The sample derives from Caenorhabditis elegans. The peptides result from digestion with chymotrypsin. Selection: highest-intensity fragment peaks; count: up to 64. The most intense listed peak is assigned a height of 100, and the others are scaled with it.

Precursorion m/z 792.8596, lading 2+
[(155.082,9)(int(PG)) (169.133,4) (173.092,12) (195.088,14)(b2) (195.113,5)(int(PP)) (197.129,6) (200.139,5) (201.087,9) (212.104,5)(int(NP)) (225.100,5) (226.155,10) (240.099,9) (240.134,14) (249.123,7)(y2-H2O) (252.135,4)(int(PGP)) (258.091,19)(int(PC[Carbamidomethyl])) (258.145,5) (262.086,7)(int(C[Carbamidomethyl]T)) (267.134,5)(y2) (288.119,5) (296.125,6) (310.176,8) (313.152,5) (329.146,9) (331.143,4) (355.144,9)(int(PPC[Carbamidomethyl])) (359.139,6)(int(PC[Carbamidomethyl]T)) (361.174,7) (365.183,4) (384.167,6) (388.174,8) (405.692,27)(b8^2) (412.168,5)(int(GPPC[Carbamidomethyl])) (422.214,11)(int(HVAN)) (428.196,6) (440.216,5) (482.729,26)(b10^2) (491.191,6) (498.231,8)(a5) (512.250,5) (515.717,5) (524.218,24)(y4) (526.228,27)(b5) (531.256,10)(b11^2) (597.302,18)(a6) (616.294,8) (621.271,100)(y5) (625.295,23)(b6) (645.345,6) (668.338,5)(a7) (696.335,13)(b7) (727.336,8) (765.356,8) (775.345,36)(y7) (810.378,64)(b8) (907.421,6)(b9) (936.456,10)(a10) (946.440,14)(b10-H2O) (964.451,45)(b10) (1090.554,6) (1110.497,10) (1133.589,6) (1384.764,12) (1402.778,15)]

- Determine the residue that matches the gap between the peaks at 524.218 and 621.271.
  It works out to 97.053, which fits proline (P) (residue mass 97.053).

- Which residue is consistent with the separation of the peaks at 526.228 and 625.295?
  Between the peaks lies a gap of 99.067, matching valine (V), for which the residue mass is 99.068.

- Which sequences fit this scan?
  GHGHHVANPGPPC[Carbamidomethyl]TF
Confidence: 0.99

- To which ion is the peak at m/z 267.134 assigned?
  The peak at m/z 267.134 comes from y2, that is, the last 2 residues (TF), charge 1+.

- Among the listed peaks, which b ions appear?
  b2, b5, b6, b7, b8, b9, b10 and b11.

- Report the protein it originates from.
  Deltamethrin resistance protein prag01 domain-containing protein (CELE_F23H11.5, O01917), residues 21 to 35.